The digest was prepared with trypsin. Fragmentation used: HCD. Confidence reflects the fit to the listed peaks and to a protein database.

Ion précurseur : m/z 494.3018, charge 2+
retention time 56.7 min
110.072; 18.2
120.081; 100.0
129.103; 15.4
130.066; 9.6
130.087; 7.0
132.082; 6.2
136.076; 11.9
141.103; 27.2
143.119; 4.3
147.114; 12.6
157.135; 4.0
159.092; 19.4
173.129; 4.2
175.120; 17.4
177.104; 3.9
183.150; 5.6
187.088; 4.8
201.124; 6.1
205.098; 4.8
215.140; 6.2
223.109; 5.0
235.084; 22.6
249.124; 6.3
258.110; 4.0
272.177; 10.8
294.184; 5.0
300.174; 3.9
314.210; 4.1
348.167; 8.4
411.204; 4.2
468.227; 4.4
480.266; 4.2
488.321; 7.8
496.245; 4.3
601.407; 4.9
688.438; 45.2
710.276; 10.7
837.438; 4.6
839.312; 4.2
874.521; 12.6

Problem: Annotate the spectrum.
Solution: {"W immonium": 159.092, "y1": 175.120, "a2": 272.177, "b2": 300.174, "int SIL": 314.210, "y4": 488.321, "y5": 601.407, "y6": 688.438, "y7": 874.521}

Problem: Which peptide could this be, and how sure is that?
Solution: IWSILLSR (prob. 0.98)

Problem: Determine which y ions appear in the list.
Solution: y1, y4, y5, y6 and y7.

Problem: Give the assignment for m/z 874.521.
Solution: The peak at m/z 874.521 is the ion y7, which here means the last 7 residues (WSILLSR), charge 1+.